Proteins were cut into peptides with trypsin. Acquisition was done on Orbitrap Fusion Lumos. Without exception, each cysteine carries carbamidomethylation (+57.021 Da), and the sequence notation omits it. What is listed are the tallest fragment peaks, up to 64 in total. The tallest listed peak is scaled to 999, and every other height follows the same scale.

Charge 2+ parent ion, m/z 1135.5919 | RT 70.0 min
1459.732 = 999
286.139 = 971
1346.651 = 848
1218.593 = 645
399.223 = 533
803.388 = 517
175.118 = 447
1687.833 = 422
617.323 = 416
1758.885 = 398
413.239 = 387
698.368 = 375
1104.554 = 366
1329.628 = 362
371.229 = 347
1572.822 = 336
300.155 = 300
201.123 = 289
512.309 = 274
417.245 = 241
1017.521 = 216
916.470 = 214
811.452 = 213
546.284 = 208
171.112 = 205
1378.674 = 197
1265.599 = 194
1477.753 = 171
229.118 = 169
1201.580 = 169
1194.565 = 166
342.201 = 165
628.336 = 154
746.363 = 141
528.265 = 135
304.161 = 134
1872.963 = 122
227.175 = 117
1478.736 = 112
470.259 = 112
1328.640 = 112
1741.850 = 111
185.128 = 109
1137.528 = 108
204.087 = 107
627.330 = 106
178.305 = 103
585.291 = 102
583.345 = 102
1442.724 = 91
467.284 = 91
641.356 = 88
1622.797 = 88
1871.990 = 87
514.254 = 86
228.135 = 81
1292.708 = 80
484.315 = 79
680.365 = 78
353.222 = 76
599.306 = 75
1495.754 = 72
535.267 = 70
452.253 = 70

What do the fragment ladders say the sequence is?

Precursor: m/z 1135.5919; charge: 2+; neutral mass: 2269.169 Da.

y-ion series, C-terminus onward, starting at 19.018 (water plus a proton):
y1 175.118: +156.100 = R
y2 304.161: +129.043 = E
y3 417.245: +113.084 = L/I
y4 546.284: +129.039 = E
y5 617.323: +71.039 = A
y6 746.363: +129.040 = E
y7 803.388: +57.025 = G
y8 916.470: +113.082 = L/I
y9 1017.521: +101.051 = T
y10 1104.554: +87.033 = S
y11 1218.593: +114.039 = N
y12 1346.651: +128.058 = Q
y13 1459.732: +113.081 = L/I
y14 1572.822: +113.090 = L/I
y15 1687.833: +115.011 = D
y16 1758.885: +71.052 = A
Subtracting the last y ion from MH+: 511.29 = a gap, not read here

b series, read from the N-terminus, beginning at a proton (1.007):
b2 171.112: +170.105 = possibly A + V, or G + L/I (order not shown)
b3 286.139: +115.027 = D
b4 399.223: +113.084 = L/I
b5 512.309: +113.086 = L/I
b6 583.345: +71.036 = A
b7 698.368: +115.023 = D
b8 811.452: +113.084 = L/I

Partial sequence: [170.105 Da]DLLADLLQNSTLGEAELER. L is written for L/I.

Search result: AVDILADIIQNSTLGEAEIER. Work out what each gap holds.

The gap of 170.105 is AV, calculated 170.106.
Calculated mass 2269.180 Da; observed 2269.169 Da.

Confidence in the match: probable, 90%
Annotated peaks:
171.11,b2
175.12,y1
185.13,internal LA
201.12,internal DI-CO
227.18,internal IL
229.12,internal DI
286.14,b3
300.16,internal LAD
304.16,y2
342.20,internal DIL
371.23,a4
399.22,b4
413.24,internal DILA
417.25,y3
470.26,internal DIIQ
484.32,a5
512.31,b5
546.28,y4
583.35,b6
599.31,y5-H2O
617.32,y5
680.37,b7-H2O
698.37,b7
746.36,y6
803.39,y7
811.45,b8
916.47,y8
1017.52,y9
1104.55,y10
1201.58,y11-NH3
1218.59,y11
1328.64,y12-H2O
1329.63,y12-NH3
1346.65,y12
1442.72,y13-NH3
1459.73,y13
1572.82,y14
1687.83,y15
1741.85,y16-NH3
1758.89,y16